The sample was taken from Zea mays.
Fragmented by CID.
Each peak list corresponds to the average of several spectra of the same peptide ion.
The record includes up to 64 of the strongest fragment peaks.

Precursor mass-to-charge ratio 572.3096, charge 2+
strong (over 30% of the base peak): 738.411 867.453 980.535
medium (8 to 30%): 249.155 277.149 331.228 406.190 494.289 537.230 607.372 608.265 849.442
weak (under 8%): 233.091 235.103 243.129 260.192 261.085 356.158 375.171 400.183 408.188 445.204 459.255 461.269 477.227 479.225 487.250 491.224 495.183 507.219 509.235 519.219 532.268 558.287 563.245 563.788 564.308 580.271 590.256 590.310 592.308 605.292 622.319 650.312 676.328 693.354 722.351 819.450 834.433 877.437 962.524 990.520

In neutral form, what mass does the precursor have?
Using (m/z − 1.00728) × 2, the mass is 1142.605 Da.

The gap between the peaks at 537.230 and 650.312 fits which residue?
The difference is 113.082, which corresponds to leucine or isoleucine (L/I), residue mass 113.084.

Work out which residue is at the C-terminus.
K, that is, lysine.

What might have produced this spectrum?
YLEMLYALK, probability 99%

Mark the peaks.
| m/z | ion |
|---|---|
| 233.091 | int EM-CO |
| 235.103 | int YA |
| 243.129 | int LE |
| 249.155 | a2 |
| 260.192 | y2 |
| 261.085 | int EM |
| 277.149 | b2 |
| 331.228 | y3 |
| 406.190 | b3 |
| 408.188 | int MLY |
| 461.269 | int LYAL |
| 479.225 | int MLYA |
| 487.250 | int LEML |
| 494.289 | y4 |
| 509.235 | a4 |
| 519.219 | b4-H2O |
| 537.230 | b4 |
| 563.788 | parent-NH3^2+ |
| 607.372 | y5 |
| 622.319 | a5 |
| 650.312 | b5 |
| 738.411 | y6 |
| 849.442 | y7-H2O |
| 867.453 | y7 |
| 962.524 | y8-H2O |
| 980.535 | y8 |

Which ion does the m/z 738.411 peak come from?
The peak at m/z 738.411 is assigned to y6, which represents the last 6 residues (MLYALK), charge 1+.

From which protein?
Sucrose synthase 2 (SUS1, P49036), residues 789 to 797.

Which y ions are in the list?
y2, y3, y4, y5, y6, y7 and y8.